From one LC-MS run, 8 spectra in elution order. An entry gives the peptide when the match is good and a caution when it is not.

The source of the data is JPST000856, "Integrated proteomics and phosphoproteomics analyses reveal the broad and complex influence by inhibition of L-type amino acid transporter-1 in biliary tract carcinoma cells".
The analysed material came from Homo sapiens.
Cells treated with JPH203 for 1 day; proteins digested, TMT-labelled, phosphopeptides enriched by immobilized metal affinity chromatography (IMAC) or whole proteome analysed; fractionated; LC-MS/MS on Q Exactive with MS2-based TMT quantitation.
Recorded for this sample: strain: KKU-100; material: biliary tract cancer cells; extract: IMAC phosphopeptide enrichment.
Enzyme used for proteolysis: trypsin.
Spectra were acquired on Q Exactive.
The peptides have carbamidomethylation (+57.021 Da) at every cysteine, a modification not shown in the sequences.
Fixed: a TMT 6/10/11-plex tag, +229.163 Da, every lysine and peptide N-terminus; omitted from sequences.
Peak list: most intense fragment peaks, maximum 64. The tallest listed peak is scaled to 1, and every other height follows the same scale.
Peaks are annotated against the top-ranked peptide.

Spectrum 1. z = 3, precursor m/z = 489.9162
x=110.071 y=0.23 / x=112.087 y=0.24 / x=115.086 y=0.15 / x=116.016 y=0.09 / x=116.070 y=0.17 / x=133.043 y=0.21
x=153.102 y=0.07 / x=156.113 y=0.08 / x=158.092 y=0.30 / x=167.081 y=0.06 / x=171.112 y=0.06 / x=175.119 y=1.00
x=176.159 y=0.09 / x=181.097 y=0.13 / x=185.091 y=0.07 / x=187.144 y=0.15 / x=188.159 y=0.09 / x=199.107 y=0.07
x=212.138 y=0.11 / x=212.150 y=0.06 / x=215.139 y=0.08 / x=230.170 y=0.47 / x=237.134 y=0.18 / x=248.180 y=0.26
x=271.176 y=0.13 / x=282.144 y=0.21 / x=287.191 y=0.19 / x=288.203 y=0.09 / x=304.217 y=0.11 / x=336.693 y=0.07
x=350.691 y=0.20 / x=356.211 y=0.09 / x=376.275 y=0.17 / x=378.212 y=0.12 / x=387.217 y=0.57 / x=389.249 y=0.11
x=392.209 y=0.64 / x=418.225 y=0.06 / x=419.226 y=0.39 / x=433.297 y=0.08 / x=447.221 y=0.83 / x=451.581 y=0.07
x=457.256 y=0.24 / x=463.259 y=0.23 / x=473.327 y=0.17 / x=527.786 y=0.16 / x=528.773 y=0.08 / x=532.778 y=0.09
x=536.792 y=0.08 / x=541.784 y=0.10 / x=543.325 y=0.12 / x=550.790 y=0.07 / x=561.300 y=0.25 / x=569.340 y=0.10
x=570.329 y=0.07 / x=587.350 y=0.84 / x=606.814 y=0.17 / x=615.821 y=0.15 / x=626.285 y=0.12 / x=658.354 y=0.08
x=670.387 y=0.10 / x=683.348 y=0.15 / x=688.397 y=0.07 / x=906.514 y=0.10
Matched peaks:
175.119 y1+ +R
288.203 y2+ +L
389.249 y3+ +T
587.350 y5+ +PT
287.191 b1+ +G
447.221 b2+ +C
350.691 b4++ +PR
158.092 y1-NH3+
271.176 y2-NH3+
569.340 y5-H2O+
570.329 y5-NH3+
670.387 y6-H3PO4+
683.348 b4-NH3+
392.209 b5-H3PO4++
541.784 b8-H3PO4++
419.226 a2+
457.256 precursor-H3PO4+++
171.112 internal PT-CO
181.097 internal PT-H2O
187.144 internal TL-CO
199.107 internal PT
215.139 internal TL
112.087 imm. R-NH3
133.043 imm. C(cam)
230.170 whole tag
Peptide call: GCPRT[+79.9663]PTTLR
Certainty: 0.99
Elemental formula: C55[13C]4H104N18[15N]O20PS | Bond coverage: 7 of 9

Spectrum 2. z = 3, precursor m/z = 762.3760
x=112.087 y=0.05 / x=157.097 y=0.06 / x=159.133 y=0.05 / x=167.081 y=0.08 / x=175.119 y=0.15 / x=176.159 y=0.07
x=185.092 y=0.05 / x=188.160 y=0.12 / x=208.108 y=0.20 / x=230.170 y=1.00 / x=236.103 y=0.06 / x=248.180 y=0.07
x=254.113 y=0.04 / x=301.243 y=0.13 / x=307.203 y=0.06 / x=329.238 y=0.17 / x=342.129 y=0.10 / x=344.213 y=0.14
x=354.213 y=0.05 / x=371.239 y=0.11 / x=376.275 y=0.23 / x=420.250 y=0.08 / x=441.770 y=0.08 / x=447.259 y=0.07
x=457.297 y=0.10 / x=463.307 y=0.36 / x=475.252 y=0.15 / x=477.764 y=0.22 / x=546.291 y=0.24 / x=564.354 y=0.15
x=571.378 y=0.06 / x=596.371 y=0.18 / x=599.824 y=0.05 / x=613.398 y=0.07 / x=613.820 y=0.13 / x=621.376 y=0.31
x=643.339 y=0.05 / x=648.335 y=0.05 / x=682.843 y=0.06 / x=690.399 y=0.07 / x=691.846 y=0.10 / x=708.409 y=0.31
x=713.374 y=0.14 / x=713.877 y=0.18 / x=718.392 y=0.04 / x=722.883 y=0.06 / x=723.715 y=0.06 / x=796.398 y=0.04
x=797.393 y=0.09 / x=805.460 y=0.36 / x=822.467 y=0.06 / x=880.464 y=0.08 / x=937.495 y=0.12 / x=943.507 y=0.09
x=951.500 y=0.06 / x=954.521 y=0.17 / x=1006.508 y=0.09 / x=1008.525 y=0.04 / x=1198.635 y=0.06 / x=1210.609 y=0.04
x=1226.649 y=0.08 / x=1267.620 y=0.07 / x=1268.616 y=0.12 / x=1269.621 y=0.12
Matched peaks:
376.275 y1+ +K
463.307 y2+ +S
564.354 y3+ +T
621.376 y4+ +G
708.409 y5+ +S
805.460 y6+ +P
329.238 b1+ +V
457.297 b2+ +Q
613.398 b3+ +R
307.203 b3++
420.250 b5++ +PE
954.521 b6+ +D
477.764 b6++
613.820 b10++
690.399 y5-H2O+
596.371 b3-NH3+
822.467 b5-NH3+
937.495 b6-NH3+
1008.525 b7-NH3+
648.335 b11-H2O++
691.846 b12-H3PO4++
301.243 a1+
157.097 internal PS-CO
167.081 internal PS-H2O
185.092 internal PS
342.129 internal PED
112.087 imm. R-NH3
230.170 whole tag
Peptide call: VQRPEDASGGSS[+79.9663]PSGTSK
Certainty: 0.55
Other contenders: VQRPEDASGGS[+79.9663]SPSGTSK 0.40
The peaks do not settle the modification site.

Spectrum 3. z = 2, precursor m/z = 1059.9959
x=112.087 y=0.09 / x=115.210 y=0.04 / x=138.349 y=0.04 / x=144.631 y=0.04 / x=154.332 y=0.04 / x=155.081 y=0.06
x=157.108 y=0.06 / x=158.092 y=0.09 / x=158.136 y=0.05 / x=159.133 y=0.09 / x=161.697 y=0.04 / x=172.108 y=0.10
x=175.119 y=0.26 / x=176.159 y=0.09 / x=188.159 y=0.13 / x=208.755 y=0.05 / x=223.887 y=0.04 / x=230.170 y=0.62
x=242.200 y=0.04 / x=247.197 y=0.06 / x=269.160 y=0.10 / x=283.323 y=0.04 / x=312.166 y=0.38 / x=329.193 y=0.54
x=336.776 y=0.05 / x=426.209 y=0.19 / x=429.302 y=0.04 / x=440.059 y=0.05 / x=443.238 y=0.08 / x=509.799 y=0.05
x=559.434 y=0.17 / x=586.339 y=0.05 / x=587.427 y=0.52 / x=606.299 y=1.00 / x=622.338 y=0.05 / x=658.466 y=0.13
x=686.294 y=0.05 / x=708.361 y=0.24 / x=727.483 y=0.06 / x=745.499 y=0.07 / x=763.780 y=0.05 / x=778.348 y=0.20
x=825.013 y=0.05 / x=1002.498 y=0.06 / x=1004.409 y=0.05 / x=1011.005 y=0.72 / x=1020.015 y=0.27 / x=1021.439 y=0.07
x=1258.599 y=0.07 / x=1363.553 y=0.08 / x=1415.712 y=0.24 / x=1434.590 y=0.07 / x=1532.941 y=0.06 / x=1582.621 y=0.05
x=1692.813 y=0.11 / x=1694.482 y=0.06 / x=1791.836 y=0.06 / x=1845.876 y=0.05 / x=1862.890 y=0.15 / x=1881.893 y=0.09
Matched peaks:
175.119 y1+ +R
329.193 y3+ +PG
443.238 y4+ +N
606.299 y5+ +Y
778.348 y7+ +GD
1021.439 y9+ +NE
587.427 b1+ +K
658.466 b2+ +A
745.499 b3+ +S
157.108 y1-H2O+
158.092 y1-NH3+
312.166 y3-NH3+
426.209 y4-NH3+
1004.409 y9-NH3+
1363.553 y13-H3PO4+
1434.590 y14-H3PO4+
727.483 b3-H2O+
622.338 b8-H3PO4++
1415.712 b10-H3PO4+
708.361 b10-H3PO4++
1692.813 b12-H3PO4+
559.434 a1+
1011.005 precursor-H3PO4++
155.081 internal PG
112.087 imm. R-NH3
230.170 whole tag
Peptide call: KASGS[+79.9663]ENEGDYNPGR
Certainty: 0.90
Other contenders: KAS[+79.9663]GSENEGDYNPGR 0.05
The peaks do not settle the modification site.
Elemental formula: C79[13C]8H138N23[15N]2O34P | Bond coverage: 9 of 14

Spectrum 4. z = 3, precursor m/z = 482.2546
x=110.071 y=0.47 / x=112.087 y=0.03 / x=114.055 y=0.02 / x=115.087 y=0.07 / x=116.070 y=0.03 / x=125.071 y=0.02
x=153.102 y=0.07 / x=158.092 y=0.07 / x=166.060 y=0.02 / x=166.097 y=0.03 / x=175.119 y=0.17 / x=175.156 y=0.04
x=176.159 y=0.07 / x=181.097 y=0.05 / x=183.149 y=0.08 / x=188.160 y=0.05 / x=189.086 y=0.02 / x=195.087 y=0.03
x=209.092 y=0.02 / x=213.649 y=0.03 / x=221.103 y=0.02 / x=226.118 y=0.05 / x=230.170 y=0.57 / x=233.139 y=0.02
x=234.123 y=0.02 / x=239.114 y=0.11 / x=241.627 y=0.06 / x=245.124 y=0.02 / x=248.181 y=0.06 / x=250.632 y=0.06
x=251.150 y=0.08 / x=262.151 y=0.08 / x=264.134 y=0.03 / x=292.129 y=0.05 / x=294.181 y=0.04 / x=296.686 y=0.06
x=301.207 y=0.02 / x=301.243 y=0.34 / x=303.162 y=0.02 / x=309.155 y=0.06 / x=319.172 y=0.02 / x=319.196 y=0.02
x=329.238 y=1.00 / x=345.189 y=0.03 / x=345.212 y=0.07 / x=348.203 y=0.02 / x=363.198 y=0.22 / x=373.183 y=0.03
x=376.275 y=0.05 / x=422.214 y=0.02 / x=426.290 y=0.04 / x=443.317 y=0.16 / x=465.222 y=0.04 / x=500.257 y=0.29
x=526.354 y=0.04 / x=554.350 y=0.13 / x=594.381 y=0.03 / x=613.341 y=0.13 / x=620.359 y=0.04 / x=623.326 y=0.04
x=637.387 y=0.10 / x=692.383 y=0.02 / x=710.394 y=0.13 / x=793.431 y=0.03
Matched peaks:
175.119 y1+ +R
262.151 y2+ +S
363.198 y3+ +T
500.257 y4+ +H
250.632 y4++
613.341 y5+ +L
710.394 y6+ +P
329.238 b1+ +V
426.290 b2+ +P
554.350 b3+ +Q
158.092 y1-NH3+
245.124 y2-NH3+
345.189 y3-H2O+
241.627 y4-H2O++
692.383 y6-H2O+
793.431 y7-H3PO4+
637.387 b4-H3PO4+
301.243 a1+
526.354 a3+
189.086 internal TS
221.103 internal HT-H2O
226.118 internal PQ
239.114 internal HT
251.150 internal LH
348.203 internal PLH
110.071 imm. H
112.087 imm. R-NH3
230.170 whole tag
Peptide call: VPQT[+79.9663]PLHTSR
Certainty: 0.99
Elemental formula: C57[13C]4H103N17[15N]O20P | Bond coverage: 9 of 9

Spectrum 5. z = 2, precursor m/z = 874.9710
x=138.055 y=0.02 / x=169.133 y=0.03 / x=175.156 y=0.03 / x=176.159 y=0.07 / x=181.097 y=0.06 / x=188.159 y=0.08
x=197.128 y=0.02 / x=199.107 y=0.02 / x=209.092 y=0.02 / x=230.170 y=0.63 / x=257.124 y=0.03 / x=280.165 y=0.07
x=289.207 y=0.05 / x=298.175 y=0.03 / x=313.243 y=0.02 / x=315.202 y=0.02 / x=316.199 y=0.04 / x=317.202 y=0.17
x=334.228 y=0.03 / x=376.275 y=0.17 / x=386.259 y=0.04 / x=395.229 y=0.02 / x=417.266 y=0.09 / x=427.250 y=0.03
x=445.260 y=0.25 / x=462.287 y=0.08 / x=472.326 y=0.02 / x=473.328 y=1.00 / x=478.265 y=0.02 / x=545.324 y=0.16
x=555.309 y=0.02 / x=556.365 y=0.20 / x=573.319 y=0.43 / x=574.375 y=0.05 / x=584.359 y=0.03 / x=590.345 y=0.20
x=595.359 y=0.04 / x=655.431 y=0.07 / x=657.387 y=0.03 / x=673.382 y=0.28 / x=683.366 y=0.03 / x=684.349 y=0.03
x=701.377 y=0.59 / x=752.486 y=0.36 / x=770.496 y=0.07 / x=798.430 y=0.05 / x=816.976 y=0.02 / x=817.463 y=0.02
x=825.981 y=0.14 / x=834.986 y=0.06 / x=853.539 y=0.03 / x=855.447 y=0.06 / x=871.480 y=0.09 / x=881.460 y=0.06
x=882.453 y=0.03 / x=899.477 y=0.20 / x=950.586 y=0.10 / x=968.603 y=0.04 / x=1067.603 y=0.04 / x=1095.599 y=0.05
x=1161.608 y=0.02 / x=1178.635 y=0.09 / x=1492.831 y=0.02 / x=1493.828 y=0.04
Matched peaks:
376.275 y1+ +K
473.328 y2+ +P
317.202 b1+ +S
445.260 b2+ +Q
573.319 b3+ +Q
701.377 b4+ +Q
798.430 b5+ +P
899.477 b6+ +T
1095.599 b8+ +PV
556.365 y3-H3PO4+
655.431 y4-H3PO4+
752.486 y5-H3PO4+
853.539 y6-H3PO4+
950.586 y7-H3PO4+
427.250 b2-H2O+
555.309 b3-H2O+
683.366 b4-H2O+
684.349 b4-NH3+
881.460 b6-H2O+
882.453 b6-NH3+
1178.635 b9-H3PO4+
289.207 a1+
417.266 a2+
545.324 a3+
673.382 a4+
871.480 a6+
1067.603 a8+
825.981 precursor-H3PO4++
169.133 internal PV-CO
181.097 internal PT-H2O
197.128 internal PV
199.107 internal PT
257.124 internal QQ
280.165 internal TPV-H2O
298.175 internal TPV
395.229 internal PTPV
230.170 whole tag
Peptide call: SQQQPTPVT[+79.9663]PK
Certainty: 0.99
Elemental formula: C68[13C]8H128N17[15N]2O25P | Bond coverage: 9 of 10

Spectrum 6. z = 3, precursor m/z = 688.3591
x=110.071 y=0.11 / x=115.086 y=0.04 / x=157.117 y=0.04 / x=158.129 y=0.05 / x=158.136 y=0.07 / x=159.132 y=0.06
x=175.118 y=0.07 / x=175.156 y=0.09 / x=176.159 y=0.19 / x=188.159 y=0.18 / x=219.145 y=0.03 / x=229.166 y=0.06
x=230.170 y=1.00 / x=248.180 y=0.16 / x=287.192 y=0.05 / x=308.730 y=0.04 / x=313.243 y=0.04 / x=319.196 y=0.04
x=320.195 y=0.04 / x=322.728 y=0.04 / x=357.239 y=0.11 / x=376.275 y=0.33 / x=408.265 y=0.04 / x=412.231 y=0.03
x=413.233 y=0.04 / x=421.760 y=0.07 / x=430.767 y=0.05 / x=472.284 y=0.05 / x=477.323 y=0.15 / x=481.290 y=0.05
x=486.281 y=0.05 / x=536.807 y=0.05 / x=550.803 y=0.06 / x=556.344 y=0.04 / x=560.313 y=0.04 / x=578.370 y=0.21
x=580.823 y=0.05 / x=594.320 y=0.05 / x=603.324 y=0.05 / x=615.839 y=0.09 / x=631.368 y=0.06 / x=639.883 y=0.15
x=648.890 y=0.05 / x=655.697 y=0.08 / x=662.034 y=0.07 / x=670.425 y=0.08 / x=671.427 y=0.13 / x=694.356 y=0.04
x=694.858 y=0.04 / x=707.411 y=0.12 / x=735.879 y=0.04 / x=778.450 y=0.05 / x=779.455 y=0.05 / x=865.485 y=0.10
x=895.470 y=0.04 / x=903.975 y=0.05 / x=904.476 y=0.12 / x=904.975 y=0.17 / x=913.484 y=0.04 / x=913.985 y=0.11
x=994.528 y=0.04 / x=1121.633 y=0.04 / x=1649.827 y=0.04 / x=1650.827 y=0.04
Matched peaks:
376.275 y1+ +K
477.323 y2+ +T
578.370 y3+ +T
707.411 y4+ +E
778.450 y5+ +A
865.485 y6+ +S
994.528 y7+ +E
287.192 b1+ +G
322.728 b2++ +K
357.239 b3-H3PO4++
421.760 b4-H3PO4++
486.281 b5-H3PO4++
550.803 b6-H3PO4++
594.320 b7-H3PO4++
694.356 b9-H3PO4++
655.697 precursor-H3PO4+++
230.170 whole tag
694.858 b9-H3PO4++ isotope
779.455 y5+ isotope
Peptide call: GKS[+79.9663]EEESAETTK
Certainty: 0.90
Elemental formula: C75[13C]12H147N17[15N]3O34P | Bond coverage: 9 of 11

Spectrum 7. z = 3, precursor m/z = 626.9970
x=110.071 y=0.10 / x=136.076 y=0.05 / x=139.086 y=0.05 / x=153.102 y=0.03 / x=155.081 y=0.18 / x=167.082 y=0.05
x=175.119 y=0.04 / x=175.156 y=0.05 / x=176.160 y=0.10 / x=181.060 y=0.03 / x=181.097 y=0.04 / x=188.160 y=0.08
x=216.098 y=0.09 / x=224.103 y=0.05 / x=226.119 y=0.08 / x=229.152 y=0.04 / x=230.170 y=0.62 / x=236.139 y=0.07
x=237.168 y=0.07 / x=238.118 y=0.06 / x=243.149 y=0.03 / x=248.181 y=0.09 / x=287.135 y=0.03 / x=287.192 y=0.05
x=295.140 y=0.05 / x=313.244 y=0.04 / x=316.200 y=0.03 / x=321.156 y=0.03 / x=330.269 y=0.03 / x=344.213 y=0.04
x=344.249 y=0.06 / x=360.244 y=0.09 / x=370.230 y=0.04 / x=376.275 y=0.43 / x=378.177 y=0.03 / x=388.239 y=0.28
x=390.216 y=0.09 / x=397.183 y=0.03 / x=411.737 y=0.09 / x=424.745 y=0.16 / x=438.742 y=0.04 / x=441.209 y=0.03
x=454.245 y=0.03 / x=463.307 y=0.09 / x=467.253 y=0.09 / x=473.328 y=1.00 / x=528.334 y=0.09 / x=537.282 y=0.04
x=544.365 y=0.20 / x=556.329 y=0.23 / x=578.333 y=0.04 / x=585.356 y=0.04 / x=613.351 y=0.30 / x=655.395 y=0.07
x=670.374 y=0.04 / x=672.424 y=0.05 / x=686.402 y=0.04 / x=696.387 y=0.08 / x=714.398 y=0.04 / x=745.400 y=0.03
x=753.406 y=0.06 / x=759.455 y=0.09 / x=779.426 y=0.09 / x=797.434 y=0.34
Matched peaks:
376.275 y1+ +K
473.328 y2+ +P
237.168 y2++
544.365 y3+ +A
672.424 y4+ +Q
759.455 y5+ +S
287.192 b1+ +G
388.239 b2+ +T
556.329 b4+ +PA
613.351 b5+ +G
714.398 b6+ +T
655.395 y4-NH3+
370.230 b2-H2O+
696.387 b6-H2O+
797.434 b7-H3PO4+
360.244 a2+
528.334 a4+
585.356 a5+
686.402 a6+
155.081 internal PG
216.098 internal SQ
226.119 internal PAG
287.135 internal ASQ
441.209 internal PGASQ
230.170 whole tag
Peptide call: GTPAGTT[+79.9663]PGASQAPK
Certainty: 0.98
Elemental formula: C72[13C]8H134N19[15N]2O28P | Bond coverage: 10 of 14

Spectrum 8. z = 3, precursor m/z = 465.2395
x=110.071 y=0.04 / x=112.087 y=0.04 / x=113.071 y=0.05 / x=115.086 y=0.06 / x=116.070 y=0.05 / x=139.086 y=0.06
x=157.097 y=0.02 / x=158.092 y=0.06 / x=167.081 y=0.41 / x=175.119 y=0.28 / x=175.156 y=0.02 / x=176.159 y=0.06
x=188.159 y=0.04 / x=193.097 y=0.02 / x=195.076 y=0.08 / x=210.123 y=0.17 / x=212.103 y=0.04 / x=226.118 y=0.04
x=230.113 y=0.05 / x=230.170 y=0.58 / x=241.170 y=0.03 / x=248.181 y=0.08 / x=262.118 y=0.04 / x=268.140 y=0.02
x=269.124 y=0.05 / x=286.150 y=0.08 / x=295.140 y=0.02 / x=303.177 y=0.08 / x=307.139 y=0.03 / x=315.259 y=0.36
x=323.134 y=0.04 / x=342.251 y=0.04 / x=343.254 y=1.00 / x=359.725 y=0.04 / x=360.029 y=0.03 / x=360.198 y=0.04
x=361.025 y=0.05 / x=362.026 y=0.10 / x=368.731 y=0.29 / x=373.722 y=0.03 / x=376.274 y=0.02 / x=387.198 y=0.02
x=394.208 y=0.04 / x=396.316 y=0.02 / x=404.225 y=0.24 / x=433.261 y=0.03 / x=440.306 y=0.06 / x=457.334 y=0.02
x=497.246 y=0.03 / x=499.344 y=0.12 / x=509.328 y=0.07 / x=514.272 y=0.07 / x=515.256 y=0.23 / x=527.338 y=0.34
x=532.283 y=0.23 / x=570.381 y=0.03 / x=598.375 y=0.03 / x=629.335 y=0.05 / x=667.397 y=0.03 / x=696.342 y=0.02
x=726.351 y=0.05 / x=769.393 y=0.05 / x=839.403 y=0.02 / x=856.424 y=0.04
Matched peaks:
175.119 y1+ +R
303.177 y2+ +Q
404.225 y3+ +T
532.283 y4+ +Q
629.335 y5+ +P
343.254 b1+ +I
440.306 b2+ +P
527.338 b3+ +S
598.375 b4+ +A
158.092 y1-NH3+
286.150 y2-NH3+
387.198 y3-NH3+
514.272 y4-H2O+
515.256 y4-NH3+
769.393 y7-H3PO4+
856.424 y8-H3PO4+
509.328 b3-H2O+
667.397 b5-H3PO4+
315.259 a1+
499.344 a3+
570.381 a4+
212.103 internal QT-H2O
226.118 internal PQ
230.113 internal QT
112.087 imm. R-NH3
230.170 whole tag
Peptide call: IPSAS[+79.9663]PQTQR
Certainty: 0.99
Elemental formula: C53[13C]4H98N16[15N]O21P | Bond coverage: 9 of 9